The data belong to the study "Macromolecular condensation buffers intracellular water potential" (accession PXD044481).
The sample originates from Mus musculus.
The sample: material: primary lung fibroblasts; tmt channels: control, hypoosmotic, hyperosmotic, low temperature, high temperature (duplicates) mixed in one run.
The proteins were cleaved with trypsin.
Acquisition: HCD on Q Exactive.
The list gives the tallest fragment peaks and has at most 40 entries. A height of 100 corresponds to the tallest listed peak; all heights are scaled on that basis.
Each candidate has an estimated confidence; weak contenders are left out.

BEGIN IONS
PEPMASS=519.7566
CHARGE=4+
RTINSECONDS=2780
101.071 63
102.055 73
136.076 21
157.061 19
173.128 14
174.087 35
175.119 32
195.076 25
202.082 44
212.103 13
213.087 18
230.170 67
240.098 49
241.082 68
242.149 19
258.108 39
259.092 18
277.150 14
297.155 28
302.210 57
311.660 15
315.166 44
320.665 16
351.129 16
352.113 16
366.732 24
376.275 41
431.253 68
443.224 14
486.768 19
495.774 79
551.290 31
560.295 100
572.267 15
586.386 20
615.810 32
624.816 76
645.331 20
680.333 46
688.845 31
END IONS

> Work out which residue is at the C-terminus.
The residue is lysine (K).

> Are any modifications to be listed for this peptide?
Yes, it has a TMT 6/10/11-plex tag on K15.

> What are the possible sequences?
NSLQEQQEEEEEARK[TMT6plex], 99%

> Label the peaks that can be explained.
376.275 y1, 302.210 y3^2+, 366.732 y4^2+, 431.253 y5^2+, 495.774 y6^2+, 560.295 y7^2+, 624.816 y8^2+, 688.845 y9^2+, 202.082 b2, 315.166 b3, 443.224 b4, 572.267 b5, 586.386 y3-NH3, 486.768 y6-H2O^2+, 551.290 y7-H2O^2+, 615.810 y8-H2O^2+, 680.333 y9-NH3^2+, 297.155 b3-H2O, 174.087 a2, 240.098 internal QE-H2O, 241.082 internal EE-H2O, 242.149 internal LQ, 258.108 internal QE, 259.092 internal EE, 101.071 Imm-Q, 102.055 Imm-E, 230.170 whole tag

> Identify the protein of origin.
Myosin-10 (Myh10, Q61879), residues 1346 to 1360.

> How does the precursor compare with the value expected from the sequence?
The theoretical value, m/z 519.7565, yields a relative error of +0.1 ppm.

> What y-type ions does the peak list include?
y1, y3, y4, y5, y6, y7, y8 and y9.

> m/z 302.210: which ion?
The signal at m/z 302.210 is annotated y3^2+: the last 3 residues (ARK), charge 2+.